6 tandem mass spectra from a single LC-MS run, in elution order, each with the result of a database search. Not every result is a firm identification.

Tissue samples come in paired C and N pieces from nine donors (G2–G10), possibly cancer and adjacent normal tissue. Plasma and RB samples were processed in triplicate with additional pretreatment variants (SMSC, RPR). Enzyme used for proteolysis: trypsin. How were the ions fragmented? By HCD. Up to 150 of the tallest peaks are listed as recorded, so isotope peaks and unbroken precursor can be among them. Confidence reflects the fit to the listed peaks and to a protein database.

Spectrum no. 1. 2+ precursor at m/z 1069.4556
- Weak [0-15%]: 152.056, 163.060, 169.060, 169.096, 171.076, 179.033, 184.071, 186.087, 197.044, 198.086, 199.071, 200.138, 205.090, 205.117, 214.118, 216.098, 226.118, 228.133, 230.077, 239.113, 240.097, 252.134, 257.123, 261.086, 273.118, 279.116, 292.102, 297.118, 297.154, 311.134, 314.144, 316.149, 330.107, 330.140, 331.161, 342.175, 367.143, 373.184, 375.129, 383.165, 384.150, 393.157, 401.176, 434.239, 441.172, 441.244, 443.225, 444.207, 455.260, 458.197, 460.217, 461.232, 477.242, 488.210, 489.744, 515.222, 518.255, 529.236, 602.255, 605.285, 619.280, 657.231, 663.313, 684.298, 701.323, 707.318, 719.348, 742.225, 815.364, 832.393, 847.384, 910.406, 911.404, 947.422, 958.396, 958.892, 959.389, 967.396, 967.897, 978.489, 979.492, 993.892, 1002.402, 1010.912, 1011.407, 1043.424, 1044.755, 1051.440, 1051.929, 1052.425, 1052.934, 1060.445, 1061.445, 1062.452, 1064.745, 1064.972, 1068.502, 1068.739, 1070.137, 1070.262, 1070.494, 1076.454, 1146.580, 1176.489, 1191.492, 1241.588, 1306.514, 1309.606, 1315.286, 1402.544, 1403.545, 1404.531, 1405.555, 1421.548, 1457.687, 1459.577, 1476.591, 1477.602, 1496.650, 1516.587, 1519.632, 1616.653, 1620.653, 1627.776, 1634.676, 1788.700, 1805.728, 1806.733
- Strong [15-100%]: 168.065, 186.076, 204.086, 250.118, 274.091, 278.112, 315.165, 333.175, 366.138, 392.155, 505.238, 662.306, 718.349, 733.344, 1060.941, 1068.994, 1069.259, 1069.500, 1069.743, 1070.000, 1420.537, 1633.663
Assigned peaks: none
Suggested sequence: not identified
Measured neutral mass: 2136.897 Da

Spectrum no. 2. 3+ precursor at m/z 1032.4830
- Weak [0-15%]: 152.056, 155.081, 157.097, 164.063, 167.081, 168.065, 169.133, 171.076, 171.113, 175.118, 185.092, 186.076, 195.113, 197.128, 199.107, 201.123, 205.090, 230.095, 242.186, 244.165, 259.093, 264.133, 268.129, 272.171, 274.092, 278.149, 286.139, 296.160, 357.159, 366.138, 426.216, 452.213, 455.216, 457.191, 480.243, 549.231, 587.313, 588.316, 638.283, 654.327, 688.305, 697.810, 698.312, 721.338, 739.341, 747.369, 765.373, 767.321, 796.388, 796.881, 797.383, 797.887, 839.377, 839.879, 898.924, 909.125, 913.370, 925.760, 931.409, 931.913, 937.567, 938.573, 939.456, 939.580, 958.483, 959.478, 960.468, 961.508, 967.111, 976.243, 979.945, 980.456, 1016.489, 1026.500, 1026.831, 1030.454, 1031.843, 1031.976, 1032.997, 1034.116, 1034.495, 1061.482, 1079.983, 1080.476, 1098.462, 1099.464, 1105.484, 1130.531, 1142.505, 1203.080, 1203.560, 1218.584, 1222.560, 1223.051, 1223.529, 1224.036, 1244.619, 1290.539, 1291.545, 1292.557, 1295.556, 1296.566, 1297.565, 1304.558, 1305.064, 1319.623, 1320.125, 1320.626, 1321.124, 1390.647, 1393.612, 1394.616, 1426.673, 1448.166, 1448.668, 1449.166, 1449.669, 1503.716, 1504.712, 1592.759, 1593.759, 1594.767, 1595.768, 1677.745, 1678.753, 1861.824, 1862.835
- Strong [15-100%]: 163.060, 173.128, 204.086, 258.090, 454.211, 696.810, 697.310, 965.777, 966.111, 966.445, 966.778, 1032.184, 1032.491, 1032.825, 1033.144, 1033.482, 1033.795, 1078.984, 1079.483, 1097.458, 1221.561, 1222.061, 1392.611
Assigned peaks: 175.118 [y1 +R], 272.171 [y2 +P], 913.370 [y7], 457.191 [y7 2+], 1097.458 [y9 +PS], 549.231 [y9 2+], 1295.556 [y11 +PT], 1392.611 [y12 +P], 696.810 [y12 2+], 1677.745 [y15 +PST], 839.377 [y15 2+], 1861.824 [y17 +PS], 931.409 [y17 2+], 1030.454 [y19 2+ +PT], 1078.984 [y20 2+ +P], 1221.561 [y23 2+ +PST], 1319.623 [y25 2+ +PV], 1448.166 [y27 2+ +PC(cam)], 965.777 [y27 3+], 201.123 [b2 +TV], 654.327 [b6], 939.456 [b9 +PST], 688.305 [y12-NH3 2+], 173.128 [a2], 268.129 [int(PST-H2O)], 278.149 [int(TPP-H2O)], 286.139 [int(PST)], 296.160 [int(TPP)], 357.159 [int(VPC(cam))], 454.211 [int(VPC(cam)P)], 480.243 [int(PSTPP)], 455.216 [int(VPC(cam)P) M+1], 697.310 [y12 2+ M+1], 697.810 [y12 2+ M+2], 698.312 [y12 2+ M+3], 839.879 [y15 2+ M+1], 931.913 [y17 2+ M+1], 966.111 [y27 3+ M+1], 966.445 [y27 3+ M+2], 966.778 [y27 3+ M+3], 1079.483 [y20 2+ M+1], 1079.983 [y20 2+ M+2], 1080.476 [y20 2+ M+3], 1098.462 [y9 M+1], 1099.464 [y9 M+2], 1222.061 [y23 2+ M+1], 1222.560 [y23 2+ M+2], 1296.566 [y11 M+1], 1297.565 [y11 M+2], 1320.125 [y25 2+ M+1], 1320.626 [y25 2+ M+2], 1321.124 [y25 2+ M+3], 1393.612 [y12 M+1], 1394.616 [y12 M+2], 1448.668 [y27 2+ M+1], 1449.166 [y27 2+ M+2], 1449.669 [y27 2+ M+3], 1678.753 [y15 M+1], 1862.835 [y17 M+1]
Suggested sequence: TVPC(cam)PVPSTPPTPSPSTPPTPSPSC(cam)C(cam)HPR - 90%
Elemental formula: C132H207N37O43S3 | Measured neutral mass: 3094.427 Da | Order not shown by the fragments: T1-V2, P3-C4, P5-V6, P7-T9, P11-T12, P13-S14, P15-T17, P19-T20, P21-S22, P23-H27

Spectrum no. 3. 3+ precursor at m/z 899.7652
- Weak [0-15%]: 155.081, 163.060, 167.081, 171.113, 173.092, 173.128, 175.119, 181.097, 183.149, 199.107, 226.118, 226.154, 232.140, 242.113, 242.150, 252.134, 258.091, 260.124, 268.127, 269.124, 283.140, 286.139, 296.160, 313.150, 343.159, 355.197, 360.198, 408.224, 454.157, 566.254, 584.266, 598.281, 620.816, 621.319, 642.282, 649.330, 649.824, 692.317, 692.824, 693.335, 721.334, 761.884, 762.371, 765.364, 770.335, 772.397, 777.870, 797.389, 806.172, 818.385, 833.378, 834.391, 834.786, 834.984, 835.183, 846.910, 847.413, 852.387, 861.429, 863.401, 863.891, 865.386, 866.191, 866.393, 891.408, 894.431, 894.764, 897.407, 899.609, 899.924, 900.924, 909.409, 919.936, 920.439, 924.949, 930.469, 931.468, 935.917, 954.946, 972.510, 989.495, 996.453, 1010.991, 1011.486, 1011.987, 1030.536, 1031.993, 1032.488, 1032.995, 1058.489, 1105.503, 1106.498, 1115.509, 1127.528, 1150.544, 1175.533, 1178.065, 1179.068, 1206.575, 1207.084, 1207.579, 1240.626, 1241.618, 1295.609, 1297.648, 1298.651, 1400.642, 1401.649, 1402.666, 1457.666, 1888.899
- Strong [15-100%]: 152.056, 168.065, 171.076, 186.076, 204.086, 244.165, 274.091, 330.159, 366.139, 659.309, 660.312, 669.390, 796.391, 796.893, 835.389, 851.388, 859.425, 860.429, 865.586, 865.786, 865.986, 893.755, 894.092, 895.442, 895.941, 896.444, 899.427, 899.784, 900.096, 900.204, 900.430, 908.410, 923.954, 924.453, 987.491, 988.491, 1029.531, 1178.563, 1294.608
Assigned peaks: 175.119 [y1 +R], 232.140 [y2 +G], 360.198 [y3 +Q], 659.309 [y6 +P(ox)GE], 330.159 [y6 2+], 772.397 [y7 +I], 859.425 [y8 +S], 972.510 [y9 +L], 1029.531 [y10 +G], 1240.626 [y12 +PN], 620.816 [y12 2+], 1297.648 [y13 +G], 649.330 [y13 2+], 761.884 [y15 2+ +PQ], 846.910 [y17 2+ +P(ox)G], 895.442 [y18 2+ +P], 923.954 [y19 2+ +G], 1178.065 [y24 2+], 1206.575 [y25 2+ +G], 286.139 [b3 +GDI], 343.159 [b4 +G], 851.388 [b9], 908.410 [b10 +G], 1175.533 [b13 +PP(ox)G], 1400.642 [b15 +PQ], 1457.666 [b16 +G], 642.282 [y6-NH3], 268.127 [b3-H2O], 833.378 [b9-H2O], 893.755 [precursor-H2O 3+], 269.124 [int(GPN)], 283.140 [int(QGP)], 566.254 [int(PP(ox)GP(ox)QG)], 621.319 [y12 2+ M+1], 660.312 [y6 M+1], 847.413 [y17 2+ M+1], 852.387 [b9 M+1], 860.429 [y8 M+1], 861.429 [y8 M+2], 894.092 [precursor-H2O 3+ M+1], 894.431 [precursor-H2O 3+ M+2], 894.764 [precursor-H2O 3+ M+3], 895.941 [y18 2+ M+1], 896.444 [y18 2+ M+2], 909.409 [b10 M+1], 924.453 [y19 2+ M+1], 924.949 [y19 2+ M+2], 1030.536 [y10 M+1], 1178.563 [y24 2+ M+1], 1179.068 [y24 2+ M+2], 1207.084 [y25 2+ M+1], 1207.579 [y25 2+ M+2], 1298.651 [y13 M+1], 1401.649 [b15 M+1]
Suggested sequence: GDIGPP(ox)GP(ox)QGPP(ox)GPQGPNGLSIP(ox)GEQGR - 35%; or GDIGP(ox)P(ox)GPQGPP(ox)GPQGPNGLSIP(ox)GEQGR - 35%; or something unlisted - 30%
Too few site-determining ions to place the modification firmly.
Measured neutral mass: 2696.274 Da

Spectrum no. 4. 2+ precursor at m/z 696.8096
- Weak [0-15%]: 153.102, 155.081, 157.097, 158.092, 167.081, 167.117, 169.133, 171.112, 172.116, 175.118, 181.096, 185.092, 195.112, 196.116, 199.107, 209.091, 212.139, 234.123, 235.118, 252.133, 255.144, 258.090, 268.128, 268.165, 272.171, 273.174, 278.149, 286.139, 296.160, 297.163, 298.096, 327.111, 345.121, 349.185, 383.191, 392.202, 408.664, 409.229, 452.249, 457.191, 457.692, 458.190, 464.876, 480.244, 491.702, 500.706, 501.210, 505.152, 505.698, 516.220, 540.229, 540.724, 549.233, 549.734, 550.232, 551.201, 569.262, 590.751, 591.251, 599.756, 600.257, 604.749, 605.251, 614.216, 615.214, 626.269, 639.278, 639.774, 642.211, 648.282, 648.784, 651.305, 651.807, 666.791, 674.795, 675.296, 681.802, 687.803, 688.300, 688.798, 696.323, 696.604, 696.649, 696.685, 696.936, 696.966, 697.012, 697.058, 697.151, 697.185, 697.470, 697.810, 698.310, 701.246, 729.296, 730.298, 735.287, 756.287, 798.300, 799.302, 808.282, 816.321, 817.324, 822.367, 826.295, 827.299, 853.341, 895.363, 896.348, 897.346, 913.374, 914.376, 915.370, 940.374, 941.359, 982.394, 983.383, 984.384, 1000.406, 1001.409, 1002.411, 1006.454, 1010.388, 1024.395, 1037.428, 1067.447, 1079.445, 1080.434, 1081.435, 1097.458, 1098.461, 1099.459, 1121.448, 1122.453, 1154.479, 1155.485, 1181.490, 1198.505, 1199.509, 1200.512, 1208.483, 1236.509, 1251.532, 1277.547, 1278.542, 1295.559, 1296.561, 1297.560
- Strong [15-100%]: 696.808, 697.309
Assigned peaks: 175.118 [y1 +R], 272.171 [y2 +P], 409.229 [y3 +H], 569.262 [y4 +C(cam)], 729.296 [y5 +C(cam)], 816.321 [y6 +S], 408.664 [y6 2+], 913.374 [y7 +P], 457.191 [y7 2+], 1000.406 [y8 +S], 500.706 [y8 2+], 1097.458 [y9 +P], 549.233 [y9 2+], 1198.505 [y10 +T], 599.756 [y10 2+], 1295.559 [y11 +P], 648.282 [y11 2+], 195.112 [b2 +PP], 296.160 [b3 +T], 480.244 [b5 +PS], 1121.448 [b10], 158.092 [y1-NH3], 255.144 [y2-NH3], 392.202 [y3-NH3], 895.363 [y7-H2O], 896.348 [y7-NH3], 982.394 [y8-H2O], 983.383 [y8-NH3], 491.702 [y8-H2O 2+], 1079.445 [y9-H2O], 1080.434 [y9-NH3], 540.229 [y9-H2O 2+], 540.724 [y9-NH3 2+], 590.751 [y10-H2O 2+], 1277.547 [y11-H2O], 1278.542 [y11-NH3], 639.278 [y11-H2O 2+], 278.149 [b3-H2O], 167.117 [a2], 268.165 [a3], 452.249 [a5], 687.803 [precursor-H2O 2+], 688.300 [precursor-NH3 2+], 696.808 [precursor 2+], 157.097 [int(PS-CO)], 167.081 [int(PS-H2O)], 171.112 [int(PT-CO)], 181.096 [int(PT-H2O)], 185.092 [int(PS)], 199.107 [int(PT)], 235.118 [int(HP)], 268.128 [int(TPS-H2O)], 286.139 [int(TPS)], 298.096 [int(C(cam)H)], 327.111 [int(PSC(cam)-H2O)], 345.121 [int(PSC(cam))], 383.191 [int(PTPS)], 505.152 [int(PSC(cam)C(cam))], 642.211 [int(PSC(cam)C(cam)H)], 172.116 [int(PT-CO) M+1], 196.116 [b2 M+1], 273.174 [y2 M+1], 297.163 [b3 M+1], 457.692 [y7 2+ M+1], 458.190 [y7 2+ M+2], 501.210 [y8 2+ M+1], 549.734 [y9 2+ M+1], 550.232 [y9 2+ M+2], 591.251 [y10-H2O 2+ M+1], 600.257 [y10 2+ M+1], 639.774 [y11-H2O 2+ M+1], 648.784 [y11 2+ M+1], 688.798 [precursor-NH3 2+ M+1], 730.298 [y5 M+1], 817.324 [y6 M+1], 897.346 [y7-NH3 M+1], 914.376 [y7 M+1], 984.384 [y8-NH3 M+1], 1001.409 [y8 M+1], 1002.411 [y8 M+2], 1081.435 [y9-NH3 M+1], 1098.461 [y9 M+1], 1099.459 [y9 M+2], 1122.453 [b10 M+1], 1199.509 [y10 M+1], 1200.512 [y10 M+2], 1296.561 [y11 M+1], 1297.560 [y11 M+2]
Suggested sequence: PPTPSPSC(cam)C(cam)HPR - 99%
Elemental formula: C57H89N19O18S2 | Measured neutral mass: 1391.605 Da | Order not shown by the fragments: none

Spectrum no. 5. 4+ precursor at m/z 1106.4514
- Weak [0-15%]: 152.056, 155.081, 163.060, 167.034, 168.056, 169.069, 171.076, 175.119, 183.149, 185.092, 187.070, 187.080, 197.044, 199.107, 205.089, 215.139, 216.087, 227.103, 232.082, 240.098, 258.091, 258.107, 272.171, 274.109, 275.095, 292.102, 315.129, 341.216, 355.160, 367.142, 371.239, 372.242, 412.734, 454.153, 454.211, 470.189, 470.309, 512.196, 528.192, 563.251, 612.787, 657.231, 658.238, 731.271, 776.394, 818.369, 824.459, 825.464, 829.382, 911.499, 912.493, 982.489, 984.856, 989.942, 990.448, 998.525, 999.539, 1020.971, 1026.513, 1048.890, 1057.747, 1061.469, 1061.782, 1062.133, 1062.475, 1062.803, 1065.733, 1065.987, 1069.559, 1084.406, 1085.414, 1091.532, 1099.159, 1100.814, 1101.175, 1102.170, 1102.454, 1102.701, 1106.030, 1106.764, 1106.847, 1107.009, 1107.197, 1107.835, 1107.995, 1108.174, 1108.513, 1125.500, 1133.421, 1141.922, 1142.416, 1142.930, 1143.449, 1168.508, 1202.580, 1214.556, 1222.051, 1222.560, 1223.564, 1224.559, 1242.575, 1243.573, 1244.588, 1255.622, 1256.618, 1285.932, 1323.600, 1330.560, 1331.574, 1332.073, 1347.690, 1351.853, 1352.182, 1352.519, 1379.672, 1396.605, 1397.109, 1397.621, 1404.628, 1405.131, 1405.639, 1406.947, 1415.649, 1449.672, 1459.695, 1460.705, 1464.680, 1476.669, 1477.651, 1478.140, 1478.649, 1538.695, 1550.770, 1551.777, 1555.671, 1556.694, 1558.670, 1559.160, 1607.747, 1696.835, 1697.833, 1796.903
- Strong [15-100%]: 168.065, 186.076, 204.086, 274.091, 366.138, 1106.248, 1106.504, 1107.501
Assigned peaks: 175.119 [y1 +R], 371.239 [y3 +PV], 470.309 [y4 +V], 824.459 [y7 +PEQ], 412.734 [y7 2+], 911.499 [y8 +S], 998.525 [y9 +S], 1069.559 [y10 +A], 1255.622 [y12 +GE], 1415.649 [y13 +C(cam)], 258.107 [b2 +QE], 984.856 [b17 2+], 1048.890 [b18 2+ +Q], 1084.406 [b19 2+ +A], 1141.922 [b20 2+ +D], 240.098 [b2-H2O], 1133.421 [b20-NH3 2+], 372.242 [y3 M+1], 825.464 [y7 M+1], 1142.416 [b20 2+ M+1], 1256.618 [y12 M+1]
Suggested sequence: QEDEQDTDY(ph)DHVADGGLQADPGEGEQQC(cam)GEASSPEQVPVR - 85%; or something unlisted - 15%
Elemental formula: C175H265N52O79PS | Measured neutral mass: 4421.776 Da | Order not shown by the fragments: Q1-E2, D3-L17, P21-Q27, G29-E30, P34-Q36, P38-V39

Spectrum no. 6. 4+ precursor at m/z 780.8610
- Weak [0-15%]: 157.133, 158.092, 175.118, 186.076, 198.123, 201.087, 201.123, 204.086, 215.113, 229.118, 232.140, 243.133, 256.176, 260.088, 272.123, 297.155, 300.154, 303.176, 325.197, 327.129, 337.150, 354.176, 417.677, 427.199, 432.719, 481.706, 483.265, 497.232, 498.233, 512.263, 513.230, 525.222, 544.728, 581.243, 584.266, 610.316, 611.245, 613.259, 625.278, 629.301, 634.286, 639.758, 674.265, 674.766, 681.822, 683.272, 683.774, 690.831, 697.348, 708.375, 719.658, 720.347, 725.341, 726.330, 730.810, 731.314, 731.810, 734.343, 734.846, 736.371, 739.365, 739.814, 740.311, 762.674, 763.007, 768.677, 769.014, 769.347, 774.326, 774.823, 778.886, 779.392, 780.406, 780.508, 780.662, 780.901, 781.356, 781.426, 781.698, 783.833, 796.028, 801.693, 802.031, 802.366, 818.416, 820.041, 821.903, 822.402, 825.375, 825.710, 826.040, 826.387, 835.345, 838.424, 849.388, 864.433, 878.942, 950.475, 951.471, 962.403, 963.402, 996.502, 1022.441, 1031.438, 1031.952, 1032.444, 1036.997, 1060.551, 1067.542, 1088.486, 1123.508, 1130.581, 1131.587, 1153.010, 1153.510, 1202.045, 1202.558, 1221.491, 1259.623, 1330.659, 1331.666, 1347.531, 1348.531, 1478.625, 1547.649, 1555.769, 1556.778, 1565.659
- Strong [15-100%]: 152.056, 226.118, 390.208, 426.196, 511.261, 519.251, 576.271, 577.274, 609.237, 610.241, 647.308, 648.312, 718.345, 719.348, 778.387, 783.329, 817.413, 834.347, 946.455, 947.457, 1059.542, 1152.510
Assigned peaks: 175.118 [y1 +R], 232.140 [y2 +G], 303.176 [y3 +A], 390.208 [y4 +S], 519.251 [y5 +E], 576.271 [y6 +G], 647.308 [y7 +A], 718.345 [y8 +A], 817.413 [y9 +V], 946.455 [y10 +E], 1059.542 [y11 +I], 1130.581 [y12 +A], 1259.623 [y13 +E], 1330.659 [y14 +A], 1555.769 [y16 +PQ], 778.387 [y16 2+], 821.903 [y17 2+ +S], 950.475 [y20 2+ +GSL], 256.176 [b2 +RV], 609.237 [b5 +S(ph)GE], 834.347 [b7 +PQ], 417.677 [b7 2+], 962.403 [b8 +Q], 481.706 [b8 2+], 525.222 [b9 2+ +S], 1221.491 [b11 +GD], 639.758 [b12 2+ +G], 683.272 [b13 2+ +S], 1478.625 [b14 +L], 739.814 [b14 2+], 1565.659 [b15 +S], 783.329 [b15 2+], 1031.438 [b20 2+], 1152.510 [b22 2+ +IE], 1202.045 [b23 2+ +V], 158.092 [y1-NH3], 215.113 [y2-NH3], 629.301 [y7-H2O], 325.197 [b3-H3PO4], 511.261 [b5-H3PO4], 736.371 [b7-H3PO4], 864.433 [b8-H3PO4], 432.719 [b8-H3PO4 2+], 544.728 [b10-H2O 2+], 1123.508 [b11-H3PO4], 1347.531 [b13-H2O], 634.286 [b13-H3PO4 2+], 674.265 [b13-H2O 2+], 690.831 [b14-H3PO4 2+], 730.810 [b14-H2O 2+], 1547.649 [b15-H2O], 734.343 [b15-H3PO4 2+], 774.326 [b15-H2O 2+], 774.823 [b15-NH3 2+], 1022.441 [b20-H2O 2+], 581.243 [a5], 198.123 [int(PQ-CO)], 201.087 [int(AE)], 201.123 [int(SL)], 226.118 [int(PQ)], 229.118 [int(EV)], 243.133 [int(IE)], 260.088 [int(SGD)], 272.123 [int(AEA)], 297.155 [int(PQA)], 300.154 [int(EVA)], 354.176 [int(PQQ)], 426.196 [int(PQAE)], 497.232 [int(PQAEA)], 498.233 [int(PQQSG)], 610.316 [int(PQAEAI)], 613.259 [int(PQQSGD)], 427.199 [int(PQAE) M+1], 512.263 [b5-H3PO4 M+1], 577.274 [y6 M+1], 610.241 [b5 M+1], 611.245 [b5 M+2], 648.312 [y7 M+1], 674.766 [b13-H2O 2+ M+1], 683.774 [b13 2+ M+1], 719.348 [y8 M+1], 720.347 [y8 M+2], 731.314 [b14-H2O 2+ M+1], 731.810 [b14-H2O 2+ M+2], 734.846 [b15-H3PO4 2+ M+1], 740.311 [b14 2+ M+1], 778.886 [y16 2+ M+1], 779.392 [y16 2+ M+2], 783.833 [b15 2+ M+1], 818.416 [y9 M+1], 822.402 [y17 2+ M+1], 835.345 [b7 M+1], 947.457 [y10 M+1], 963.402 [b8 M+1], 1060.551 [y11 M+1], 1131.587 [y12 M+1], 1153.010 [b22 2+ M+1], 1153.510 [b22 2+ M+2], 1331.666 [y14 M+1], 1348.531 [b13-H2O M+1], 1556.778 [y16 M+1]
Suggested sequence: RVS(ph)GEPQQSGDGSLSPQAEAIEVAAGESAGR - 98%
Elemental formula: C123H203N40O53P | Measured neutral mass: 3119.415 Da | Order not shown by the fragments: R1-V2, S3-E5, P6-Q7, G10-D11, P16-Q17